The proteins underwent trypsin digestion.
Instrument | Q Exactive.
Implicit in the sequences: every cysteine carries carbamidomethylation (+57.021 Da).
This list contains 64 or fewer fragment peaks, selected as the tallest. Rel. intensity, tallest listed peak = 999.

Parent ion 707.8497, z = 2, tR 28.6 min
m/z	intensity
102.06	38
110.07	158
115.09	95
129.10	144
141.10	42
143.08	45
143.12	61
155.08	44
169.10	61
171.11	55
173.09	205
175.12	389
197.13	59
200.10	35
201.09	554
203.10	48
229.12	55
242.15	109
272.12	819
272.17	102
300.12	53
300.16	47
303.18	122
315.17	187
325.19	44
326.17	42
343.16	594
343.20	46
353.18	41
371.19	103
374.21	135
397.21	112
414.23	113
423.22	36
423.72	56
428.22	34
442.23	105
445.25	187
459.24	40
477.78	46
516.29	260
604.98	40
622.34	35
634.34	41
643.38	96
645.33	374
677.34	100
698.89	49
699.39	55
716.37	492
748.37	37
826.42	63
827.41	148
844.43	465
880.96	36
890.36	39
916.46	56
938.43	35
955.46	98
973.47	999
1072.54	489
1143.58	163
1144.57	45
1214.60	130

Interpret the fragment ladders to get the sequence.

The precursor at m/z 707.8497 with charge 2+ has a neutral mass of 1413.685 Da.

y ladder, read from the C-terminal end, beginning with water plus a proton (19.018):
y1 175.12: +156.10 = R
y2 303.18: +128.06 = Q
y3 374.21: +71.03 = A
y4 445.25: +71.04 = A
y5 516.29: +71.04 = A
y6 645.33: +129.04 = E
y7 716.37: +71.04 = A
y8 844.43: +128.06 = Q
y9 973.47: +129.04 = E
y10 1072.54: +99.07 = V
y11 1143.58: +71.04 = A
y12 1214.60: +71.02 = A
From the last y ion to the intact peptide (MH+): 200.09 = maybe A + E; order not shown

Series: b; read from: N-terminus; start: a proton (1.007):
b2 201.09: +200.08 = maybe A + E; order not shown
b3 272.12: +71.03 = A
b4 343.16: +71.04 = A
b5 442.23: +99.07 = V

Putting the steps together: [gap 200.08]AAVEQAEAAAQR. This is not a full sequence.

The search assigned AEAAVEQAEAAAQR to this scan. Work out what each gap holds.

200.08: AE, 200.080 by calculation
The whole peptide comes to 1413.685 Da, against 1413.685 measured.

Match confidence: 99%
Annotated peaks:
102.06	E immonium
115.09	int(AA-CO)
143.08	int(AA)
143.12	int(AV-CO)
171.11	int(AV)
173.09	a2
175.12	y1
200.10	int(QA)
201.09	b2
229.12	int(VE)
242.15	int(AAV)
272.12	b3
300.16	int(AVE)
303.18	y2
315.17	a4
343.16	b4
371.19	int(EAAV)
374.21	y3
414.23	a5
428.22	y4-NH3
442.23	b5
445.25	y4
516.29	y5
645.33	y6
716.37	y7
826.42	y8-H2O
827.41	y8-NH3
844.43	y8
955.46	y9-H2O
973.47	y9
1072.54	y10
1143.58	y11
1214.60	y12